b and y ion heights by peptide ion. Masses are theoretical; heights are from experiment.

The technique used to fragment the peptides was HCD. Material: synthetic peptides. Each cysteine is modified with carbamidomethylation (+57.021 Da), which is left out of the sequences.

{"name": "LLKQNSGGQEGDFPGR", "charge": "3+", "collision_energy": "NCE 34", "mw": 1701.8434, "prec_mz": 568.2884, "MZ": [165.100, 175.119, 227.175, 232.140, 238.634, 329.193, 355.270, 399.727, 463.756, 476.262, 483.329, 528.278, 591.289, 597.372, 648.310, 684.404, 738.845, 741.425, 777.353, 795.387, 798.447, 905.411, 926.505, 962.433, 1019.454, 1106.486, 1220.529, 1227.596, 1348.588], "intensity": [0.05, 0.12, 0.15, 0.10, 0.03, 0.69, 0.02, 0.03, 0.02, 1.00, 0.06, 0.01, 0.18, 0.04, 0.81, 0.03, 0.13, 0.02, 0.46, 0.03, 0.05, 0.03, 0.03, 0.04, 0.04, 0.02, 0.04, 0.01, 0.02], "ion": ["y3²⁺", "y1", "b2", "y2", "y4²⁺", "y3", "b3", "b8²⁺", "b9²⁺", "y4", "b4", "b10²⁺", "y5", "b5", "y6", "b6", "y14²⁺", "b7", "y7", "y15²⁺", "b8", "y8", "b9", "y9", "y10", "y11", "y12", "b12", "y13"]}

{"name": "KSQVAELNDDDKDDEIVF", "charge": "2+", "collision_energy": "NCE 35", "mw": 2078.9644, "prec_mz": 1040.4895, "MZ": [166.086, 216.134, 265.155, 344.193, 443.261, 514.298, 643.341, 729.839, 756.425, 787.352, 851.874, 865.430, 870.468, 908.416, 957.950, 980.457, 985.495, 1100.522, 1215.549, 1324.554, 1343.644], "intensity": [0.20, 0.34, 0.32, 0.56, 0.83, 0.75, 0.87, 0.58, 0.83, 1.00, 0.61, 0.06, 0.23, 0.20, 0.06, 0.07, 0.30, 0.37, 0.56, 0.06, 0.06], "ion": ["y1", "b2", "y2", "b3", "b4", "b5", "b6", "b13²⁺", "b7", "b14²⁺", "b15²⁺", "y7", "b8", "b16²⁺", "b17²⁺", "y8", "b9", "b10", "b11", "y11", "b12"]}

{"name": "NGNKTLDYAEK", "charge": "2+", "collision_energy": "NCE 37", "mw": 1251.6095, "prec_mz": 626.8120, "MZ": [147.113, 172.072, 276.155, 286.115, 347.193, 372.188, 414.210, 484.258, 510.256, 515.257, 569.791, 625.283, 628.341, 738.367, 743.368, 839.415, 906.432, 967.509, 977.469, 1081.552, 1138.574], "intensity": [0.97, 0.45, 0.57, 0.27, 0.59, 0.06, 0.08, 0.09, 0.91, 0.21, 0.11, 0.47, 0.06, 0.54, 0.37, 1.00, 0.12, 0.24, 0.08, 0.07, 0.03], "ion": ["y1", "b2", "y2", "b3", "y3", "b7²⁺", "b4", "y8²⁺", "y4", "b5", "y10²⁺", "y5", "b6", "y6", "b7", "y7", "b8", "y8", "b9", "y9", "y10"]}

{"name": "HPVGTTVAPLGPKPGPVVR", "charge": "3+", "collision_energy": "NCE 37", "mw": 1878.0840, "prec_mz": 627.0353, "MZ": [175.119, 235.119, 312.695, 334.187, 453.780, 510.322, 527.330, 558.848, 593.304, 594.367, 624.383, 643.901, 692.373, 694.425, 752.478, 763.410, 773.459, 822.993, 849.531, 871.520, 906.552, 1019.636, 1116.689, 1187.726, 1286.794, 1387.842], "intensity": [0.29, 0.51, 0.05, 0.04, 0.10, 0.05, 0.08, 0.35, 0.08, 0.18, 1.00, 0.05, 0.09, 0.04, 0.04, 0.17, 0.12, 0.06, 0.28, 0.03, 0.45, 0.12, 0.79, 0.24, 0.06, 0.06], "ion": ["y1", "b2", "y6²⁺", "b3", "y9²⁺", "y10²⁺", "y5", "y11²⁺", "b6", "y12²⁺", "y6", "y13²⁺", "b7", "y14²⁺", "y7", "b8", "y16²⁺", "y17²⁺", "y8", "y18²⁺", "y9", "y10", "y11", "y12", "y13", "y14"]}

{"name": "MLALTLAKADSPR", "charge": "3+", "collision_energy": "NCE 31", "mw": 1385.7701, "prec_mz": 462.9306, "MZ": [175.119, 245.132, 272.172, 316.169, 337.185, 359.204, 372.704, 429.253, 474.231, 479.769, 536.311, 545.268, 571.830, 628.372, 673.363, 744.400, 857.484, 958.532, 1071.616], "intensity": [0.10, 0.24, 0.03, 0.11, 0.09, 0.33, 0.10, 0.17, 0.12, 0.44, 0.31, 0.42, 1.00, 0.41, 0.38, 0.48, 0.19, 0.19, 0.02], "ion": ["y1", "b2", "y2", "b3", "y6²⁺", "y3", "y7²⁺", "b4", "y4", "y9²⁺", "y10²⁺", "y5", "y11²⁺", "y12²⁺", "y6", "y7", "y8", "y9", "y10"]}

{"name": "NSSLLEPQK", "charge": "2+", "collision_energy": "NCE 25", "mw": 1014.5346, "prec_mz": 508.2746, "MZ": [147.113, 202.082, 275.171, 289.114, 307.679, 364.221, 372.224, 402.198, 407.737, 451.253, 501.267, 515.282, 614.351, 644.325, 727.435, 814.467, 869.436, 901.499], "intensity": [0.12, 0.80, 0.03, 0.12, 0.01, 0.05, 0.76, 0.10, 0.02, 0.07, 0.51, 0.06, 0.90, 0.05, 0.62, 1.00, 0.01, 0.12], "ion": ["y1", "b2", "y2", "b3", "y5²⁺", "y6²⁺", "y3", "b4", "y7²⁺", "y8²⁺", "y4", "b5", "y5", "b6", "y6", "y7", "b8", "y8"]}

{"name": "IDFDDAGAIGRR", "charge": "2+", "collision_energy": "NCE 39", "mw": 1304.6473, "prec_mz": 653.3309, "MZ": [175.119, 229.118, 315.196, 331.220, 350.714, 376.187, 388.242, 408.228, 465.741, 491.214, 501.326, 539.275, 572.363, 596.789, 629.384, 700.421, 815.448, 930.475, 1077.544], "intensity": [0.35, 0.21, 0.08, 0.01, 1.00, 0.01, 0.06, 0.45, 0.05, 0.02, 0.03, 0.48, 0.02, 0.09, 0.07, 0.07, 0.05, 0.02, 0.01], "ion": ["y1", "b2", "y6²⁺", "y2", "y7²⁺", "b3", "y3", "y8²⁺", "y9²⁺", "b4", "y4", "y10²⁺", "y5", "y11²⁺", "y6", "y7", "y8", "y9", "y10"]}